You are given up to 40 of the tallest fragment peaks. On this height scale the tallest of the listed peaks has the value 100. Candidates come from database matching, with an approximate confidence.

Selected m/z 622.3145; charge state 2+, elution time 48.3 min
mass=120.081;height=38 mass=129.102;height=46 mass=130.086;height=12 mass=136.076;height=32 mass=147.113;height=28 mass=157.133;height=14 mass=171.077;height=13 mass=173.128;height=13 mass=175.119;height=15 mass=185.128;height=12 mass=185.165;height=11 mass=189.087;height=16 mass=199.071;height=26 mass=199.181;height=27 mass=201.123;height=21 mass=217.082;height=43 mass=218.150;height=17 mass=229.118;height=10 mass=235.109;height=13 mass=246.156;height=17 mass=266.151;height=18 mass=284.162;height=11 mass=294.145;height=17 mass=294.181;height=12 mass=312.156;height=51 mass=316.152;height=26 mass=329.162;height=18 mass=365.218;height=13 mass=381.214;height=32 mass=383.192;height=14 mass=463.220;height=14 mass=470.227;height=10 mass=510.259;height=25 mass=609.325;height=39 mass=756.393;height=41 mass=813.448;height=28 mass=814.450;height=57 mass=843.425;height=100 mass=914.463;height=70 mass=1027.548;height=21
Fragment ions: 147.113 y1 +K | 218.150 y2 +A | 381.214 y3 +Y | 510.259 y4 +E | 609.325 y5 +V | 756.393 y6 +F | 843.425 y7 +S | 914.463 y8 +A | 1027.548 y9 +L | 217.082 b2 +ES | 129.102 y1-H2O | 130.086 y1-NH3 | 201.123 y2-NH3 | 199.071 b2-H2O | 312.156 b3-H2O | 383.192 b4-H2O | 470.227 b5-H2O | 189.087 a2 | 157.133 int. LA-CO | 185.128 int. LA | 229.118 int. VE | 235.109 int. SF | 463.220 int. SFVE | 120.081 immonium F | 136.076 immonium Y
Candidate: ESLASFVEYAK
How sure: 0.99
Modifications: none
Molecular formula: C57H86N12O19
Calculated mass: 1242.6132 Da
Mass error: +1.0 ppm
Explained intensity: 72%
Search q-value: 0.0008
Precursor neutral mass: 1242.614 Da

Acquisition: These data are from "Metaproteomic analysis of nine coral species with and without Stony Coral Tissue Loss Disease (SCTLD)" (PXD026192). Conditions of this sample: organism: Pseudodiploria strigosa; material: coral nubbin (tissue with skeleton). Protein digestion was performed with trypsin. Analysis was carried out on Orbitrap Fusion Lumos.